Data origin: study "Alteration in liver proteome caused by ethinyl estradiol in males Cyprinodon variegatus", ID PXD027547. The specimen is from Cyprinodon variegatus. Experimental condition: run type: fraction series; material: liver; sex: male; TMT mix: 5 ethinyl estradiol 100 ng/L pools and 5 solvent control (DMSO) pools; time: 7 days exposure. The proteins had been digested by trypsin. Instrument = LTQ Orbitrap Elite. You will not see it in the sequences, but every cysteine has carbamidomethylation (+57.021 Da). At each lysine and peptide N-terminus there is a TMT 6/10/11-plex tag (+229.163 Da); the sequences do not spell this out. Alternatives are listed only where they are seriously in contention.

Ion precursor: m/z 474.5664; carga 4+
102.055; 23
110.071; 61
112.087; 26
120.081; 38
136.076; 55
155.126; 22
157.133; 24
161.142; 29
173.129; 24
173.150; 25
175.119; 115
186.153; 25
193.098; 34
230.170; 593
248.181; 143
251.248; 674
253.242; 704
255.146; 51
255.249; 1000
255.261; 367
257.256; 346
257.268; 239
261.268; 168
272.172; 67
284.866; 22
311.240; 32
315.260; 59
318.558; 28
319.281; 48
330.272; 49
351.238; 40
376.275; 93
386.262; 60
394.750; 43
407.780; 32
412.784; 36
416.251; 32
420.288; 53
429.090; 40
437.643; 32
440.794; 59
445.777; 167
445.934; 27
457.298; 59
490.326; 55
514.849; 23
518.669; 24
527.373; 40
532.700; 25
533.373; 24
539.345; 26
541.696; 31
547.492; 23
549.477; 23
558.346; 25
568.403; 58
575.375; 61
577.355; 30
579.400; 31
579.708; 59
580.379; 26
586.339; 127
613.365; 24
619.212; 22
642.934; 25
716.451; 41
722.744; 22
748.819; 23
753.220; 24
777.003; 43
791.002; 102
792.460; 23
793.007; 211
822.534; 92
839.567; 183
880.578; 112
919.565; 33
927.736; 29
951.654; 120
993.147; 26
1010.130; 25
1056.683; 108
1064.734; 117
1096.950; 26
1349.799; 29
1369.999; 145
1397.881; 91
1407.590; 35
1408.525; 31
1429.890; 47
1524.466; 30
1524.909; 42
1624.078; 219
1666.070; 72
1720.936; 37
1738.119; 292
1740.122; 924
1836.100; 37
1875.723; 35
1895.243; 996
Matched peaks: imm(E) = 102.055, imm(R-NH3) = 112.087, y1 = 175.119, cleaved tag = 230.170, y2-NH3 = 255.146, y2 = 272.172, a1 = 315.260, y5 2+ = 420.288, b2 = 457.298, a3 = 558.346, b3 = 586.339, y9 2+ = 777.003, y5-NH3 = 822.534, y5 = 839.567, b5 = 1056.683, b8 = 1624.078, parent = 1895.243
Assignment: INELKPLKPR
Confidence: highly likely, 90%
PTMs: only the fixed ones